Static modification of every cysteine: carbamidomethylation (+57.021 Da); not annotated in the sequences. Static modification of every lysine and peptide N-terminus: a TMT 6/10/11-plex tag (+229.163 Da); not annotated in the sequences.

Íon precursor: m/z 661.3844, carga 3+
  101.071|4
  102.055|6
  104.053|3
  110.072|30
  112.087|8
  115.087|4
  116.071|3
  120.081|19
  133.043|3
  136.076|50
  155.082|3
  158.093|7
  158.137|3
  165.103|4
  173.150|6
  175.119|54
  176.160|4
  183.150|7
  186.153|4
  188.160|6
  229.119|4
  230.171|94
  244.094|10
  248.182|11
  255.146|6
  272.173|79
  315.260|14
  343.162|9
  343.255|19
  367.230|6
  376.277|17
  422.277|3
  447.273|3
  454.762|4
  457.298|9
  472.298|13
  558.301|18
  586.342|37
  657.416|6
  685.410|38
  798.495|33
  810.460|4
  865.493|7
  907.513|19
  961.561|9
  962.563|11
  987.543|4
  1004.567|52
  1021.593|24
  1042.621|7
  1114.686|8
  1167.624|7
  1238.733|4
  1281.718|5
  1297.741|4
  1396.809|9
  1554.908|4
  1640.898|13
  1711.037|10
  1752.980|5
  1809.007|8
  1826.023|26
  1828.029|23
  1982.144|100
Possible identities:
- LNEVLYPPLRPSQAR [almost certain]
Formula: C87[13C]4H149N24[15N]O24; Precursor error: +0.1 ppm; Bond coverage: 8 of 14; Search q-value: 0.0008; Protein's organism: Homo sapiens; Measured neutral mass: 1981.131 Da; Residues the ladder does not order: P7-R10, P11-A14
Assigned peaks:
Q immonium: 101.071
E immonium: 102.055
R-NH3 immonium: 112.087
Y immonium: 136.076
y1-NH3: 158.093
y1: 175.119
intact tag: 230.171
a1: 315.260
NEV internal: 343.162
b1: 343.255
b2: 457.298
y5: 558.301
b3: 586.342
a4: 657.416
b4: 685.410
b5: 798.495
y7-NH3: 810.460
y8-NH3: 907.513
b6: 961.561
y9-NH3: 1004.567
y9: 1021.593
y10-NH3: 1167.624
y11: 1297.741
y12: 1396.809
precursor: 1982.144

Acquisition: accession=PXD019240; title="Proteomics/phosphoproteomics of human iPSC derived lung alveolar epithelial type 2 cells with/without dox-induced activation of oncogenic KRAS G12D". The sample is from Homo sapiens. Peptides were produced with trypsin as the protease. MS instrument: Q Exactive HF-X. The software merged each recognised isotope cluster into one peak at charge 1.